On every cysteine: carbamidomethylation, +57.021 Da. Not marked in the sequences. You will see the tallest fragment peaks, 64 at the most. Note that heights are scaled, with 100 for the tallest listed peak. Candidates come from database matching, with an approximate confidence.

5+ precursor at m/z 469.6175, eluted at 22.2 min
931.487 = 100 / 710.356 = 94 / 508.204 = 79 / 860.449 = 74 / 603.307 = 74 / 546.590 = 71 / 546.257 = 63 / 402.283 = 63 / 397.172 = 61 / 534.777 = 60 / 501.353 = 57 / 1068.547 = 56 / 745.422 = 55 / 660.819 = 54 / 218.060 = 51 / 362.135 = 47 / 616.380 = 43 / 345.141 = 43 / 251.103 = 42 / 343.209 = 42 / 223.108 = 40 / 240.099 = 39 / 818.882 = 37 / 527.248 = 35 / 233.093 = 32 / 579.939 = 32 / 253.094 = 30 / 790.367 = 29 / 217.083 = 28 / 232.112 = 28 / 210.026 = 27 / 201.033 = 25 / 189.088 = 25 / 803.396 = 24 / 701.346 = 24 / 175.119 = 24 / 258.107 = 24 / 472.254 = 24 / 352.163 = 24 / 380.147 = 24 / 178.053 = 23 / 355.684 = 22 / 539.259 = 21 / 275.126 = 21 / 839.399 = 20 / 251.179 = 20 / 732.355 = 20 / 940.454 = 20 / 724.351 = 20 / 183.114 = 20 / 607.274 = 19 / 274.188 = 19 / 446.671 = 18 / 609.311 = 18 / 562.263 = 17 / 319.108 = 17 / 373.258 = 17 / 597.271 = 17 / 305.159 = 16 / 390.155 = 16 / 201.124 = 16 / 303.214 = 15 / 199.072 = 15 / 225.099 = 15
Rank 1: YSEQVTGCVDHHADEDVVRK, 99%
Formula: C97H150N30O36S
Theoretical neutral mass: 2343.0550 Da
Error: -1.6 ppm
Explained intensity: 77%
Bond coverage: 17 of 19
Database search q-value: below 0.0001
Organism: Gibberella zeae
Measured neutral mass: 2343.051 Da
Order not shown by the fragments: Y1-S2, R19-K20
Assignments: 931.487 (y8), 710.356 (y12^2+), 508.204 (b4), 860.449 (y7), 603.307 (y10^2+), 546.590 (y14^3+ isotope), 546.257 (y14^3+), 402.283 (y3), 534.777 (y9^2+), 501.353 (y4), 1068.547 (y9), 745.422 (y6), 660.819 (y11^2+), 218.060 (int GC), 362.135 (b3-H2O), 616.380 (y5), 345.141 (int SEQ), 251.103 (b2), 223.108 (a2), 240.099 (int EQ-H2O), 818.882 (y14^2+), 527.248 (y13^3+), 233.093 (b2-H2O), 579.939 (y15^3+), 253.094 (int DH), 790.367 (y13^2+), 217.083 (int SE), 189.088 (int SE-CO), 701.346 (y12-H2O^2+), 258.107 (int EQ), 352.163 (int VDH), 380.147 (b3), 275.126 (int HH), 251.179 (y4^2+), 183.114 (int VT-H2O), 607.274 (b5), 319.108 (int TGC), 390.155 (int DHH), 201.124 (int VT), 303.214 (y2), 199.072 (int SE-H2O), 225.099 (int DH-CO)

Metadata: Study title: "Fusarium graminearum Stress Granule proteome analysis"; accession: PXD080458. Taxonomy: Fusarium graminearum. Digestion protease: trypsin. Data acquired on Q Exactive.